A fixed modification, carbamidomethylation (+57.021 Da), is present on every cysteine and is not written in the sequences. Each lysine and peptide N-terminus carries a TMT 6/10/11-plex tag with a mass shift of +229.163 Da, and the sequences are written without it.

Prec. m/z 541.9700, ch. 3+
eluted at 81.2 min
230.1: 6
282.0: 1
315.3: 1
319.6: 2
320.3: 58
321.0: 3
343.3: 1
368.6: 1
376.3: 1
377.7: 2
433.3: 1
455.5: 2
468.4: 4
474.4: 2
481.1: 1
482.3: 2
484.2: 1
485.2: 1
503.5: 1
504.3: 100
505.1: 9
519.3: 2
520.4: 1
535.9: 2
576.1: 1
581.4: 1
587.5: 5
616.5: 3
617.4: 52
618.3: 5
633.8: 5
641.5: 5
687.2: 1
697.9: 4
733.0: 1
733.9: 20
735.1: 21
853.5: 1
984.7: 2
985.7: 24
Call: IMLPWDPSGK plus a sodium ion in place of a proton (+21.982 Da), site not determined
Chance of being right: 90%
Protein match: Small ribosomal subunit protein uS3 (Rps3, P62908) | Protein positions: 188-197 | Precursor neutral mass: 1622.888 Da
Annotated peaks:
504.3 b6^2+
617.4 y4
618.3 y4 iso1
641.5 y9^2+
587.5 b3

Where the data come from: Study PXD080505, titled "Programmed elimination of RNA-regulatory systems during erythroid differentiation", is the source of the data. Organisms in this study: Homo sapiens and Mus musculus. Sorted reticulocytes lysed in urea, reduced/alkylated, chloroform-methanol precipitated, Trypsin/LysC digested, TMT labeled, pooled, basic pH reversed-phase fractionated (12 fractions), nanoLC on Accucore C18, Orbitrap Lumos/Ascend with FAIMS in SPS-MS3 mode. Recorded for this sample: material: sorted blood reticulocytes; method: TMT multiplexed, SPS-MS3 with FAIMS; fraction: BPRP fraction 09. The protease used was trypsin. Fragmentation method: CID. Fragments were measured at unit resolution, so match them within 0.5 m/z.